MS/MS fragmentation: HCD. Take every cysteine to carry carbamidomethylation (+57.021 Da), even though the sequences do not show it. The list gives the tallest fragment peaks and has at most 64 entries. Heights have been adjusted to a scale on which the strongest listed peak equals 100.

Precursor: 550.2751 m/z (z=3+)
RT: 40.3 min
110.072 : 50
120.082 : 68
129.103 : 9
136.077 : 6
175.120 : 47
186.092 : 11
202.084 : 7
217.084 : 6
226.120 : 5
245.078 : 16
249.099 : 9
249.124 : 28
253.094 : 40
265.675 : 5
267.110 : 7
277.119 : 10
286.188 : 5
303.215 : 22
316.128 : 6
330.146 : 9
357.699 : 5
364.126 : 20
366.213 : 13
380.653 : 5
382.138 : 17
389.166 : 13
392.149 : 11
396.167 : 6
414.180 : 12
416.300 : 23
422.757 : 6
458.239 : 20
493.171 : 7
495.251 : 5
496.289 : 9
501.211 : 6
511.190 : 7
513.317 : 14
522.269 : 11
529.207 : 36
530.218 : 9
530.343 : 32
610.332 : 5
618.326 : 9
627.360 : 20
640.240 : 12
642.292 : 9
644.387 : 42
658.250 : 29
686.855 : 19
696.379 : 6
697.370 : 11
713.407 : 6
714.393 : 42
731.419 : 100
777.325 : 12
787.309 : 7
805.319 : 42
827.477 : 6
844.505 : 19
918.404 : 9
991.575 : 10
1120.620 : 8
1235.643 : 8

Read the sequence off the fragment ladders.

Precursor record: m/z 550.2751 | charge 3+ | neutral mass 1647.803 Da.

The y-ion series, read from the C-terminus, with a start of 19.018 (water plus a proton):
y1 175.120: +156.102 = R
y2 303.215: +128.095 = K
y3 416.300: +113.085 = L/I
y4 530.343: +114.043 = N
y5 644.387: +114.044 = N
y6 731.419: +87.032 = S
y7 844.505: +113.086 = L/I
y8 991.575: +147.070 = F
y9 1120.620: +129.045 = E
y10 1235.643: +115.023 = D
Intact peptide (MH+) less the final y ion: 413.17 = a stretch that the mass alone does not identify

b series (read from the N-terminus; start 1.007, a proton):
b2 277.119: +276.112 = a gap that may be E + F (this step gives no order)
b3 414.180: +137.061 = H
b4 529.207: +115.027 = D
b5 658.250: +129.043 = E
b6 805.319: +147.069 = F
b7 918.404: +113.085 = L/I

The steps fix {276.112}HDEFLSNNLKR, where a mass stands for residues that they leave open. L is written for L/I.

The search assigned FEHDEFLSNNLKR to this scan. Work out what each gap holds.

Gap 276.112 -> FE (276.111)
The peptide's calculated mass is 1647.801 Da.

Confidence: 99%
Interpreted peaks: Imm-H (110.072), Imm-F (120.082), y1 (175.120), int(SN) (202.084), int(DE-CO) (217.084), int(DE) (245.078), int(EH-H2O) (249.099), a2 (249.124), int(HD) (253.094), y4^2 (265.675), int(EH) (267.110), b2 (277.119), y2-NH3 (286.188), y2 (303.215), int(SNN) (316.128), y6-NH3^2 (357.699), int(EHD-H2O) (364.126), y6^2 (366.213), int(EHD) (382.138), int(DEF) (392.149), b3-H2O (396.167), b3 (414.180), y3 (416.300), y7^2 (422.757), y11^3 (458.239), y8^2 (496.289), a4 (501.211), y4-NH3 (513.317), b4 (529.207), y4 (530.343), y10^2 (618.326), y5-NH3 (627.360), b5-H2O (640.240), y5 (644.387), b5 (658.250), y11^2 (686.855), y6-H2O (713.407), y6-NH3 (714.393), y6 (731.419), a6 (777.325), b6-H2O (787.309), b6 (805.319), y7-NH3 (827.477), y7 (844.505), b7 (918.404), y8 (991.575), y9 (1120.620), y10 (1235.643)